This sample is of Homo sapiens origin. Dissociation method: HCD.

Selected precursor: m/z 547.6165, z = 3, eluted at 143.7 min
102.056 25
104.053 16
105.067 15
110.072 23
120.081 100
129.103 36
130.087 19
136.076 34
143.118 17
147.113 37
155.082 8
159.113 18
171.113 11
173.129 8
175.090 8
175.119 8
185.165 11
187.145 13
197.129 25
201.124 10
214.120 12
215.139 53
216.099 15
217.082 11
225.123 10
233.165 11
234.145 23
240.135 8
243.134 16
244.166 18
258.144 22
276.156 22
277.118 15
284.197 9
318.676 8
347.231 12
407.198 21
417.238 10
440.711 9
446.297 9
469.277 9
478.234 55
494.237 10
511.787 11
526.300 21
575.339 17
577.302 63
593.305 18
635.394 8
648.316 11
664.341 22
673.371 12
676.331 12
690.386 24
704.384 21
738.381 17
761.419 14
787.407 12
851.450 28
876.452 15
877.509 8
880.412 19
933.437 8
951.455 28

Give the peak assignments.
mz,ion
102.06,imm. E
104.05,imm. M
110.07,imm. H
129.10,y1-H2O
130.09,y1-NH3
143.12,a2
147.11,y1
171.11,b2
258.14,y2-H2O
276.16,y2
284.20,internal ALV
407.20,y3
440.71,b9^2+
478.23,y4
494.24,b5
577.30,y5
593.31,b6
664.34,b7
690.39,y6
761.42,y7
876.45,y8
880.41,b9
933.44,b10-H2O
951.46,b10

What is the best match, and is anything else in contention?
1. GLGHQ[Deamidated]VATDALVAMEK, probability 99%

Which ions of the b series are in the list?
b2, b5, b6, b7, b9 and b10.

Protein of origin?
RNA-splicing ligase RtcB homolog (RTCB, Q9Y3I0), residues 264 to 279.

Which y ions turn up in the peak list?
y1, y2, y3, y4, y5, y6, y7 and y8.

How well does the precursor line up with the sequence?
Since the calculated m/z is 547.6153, the error works out to +2.3 ppm.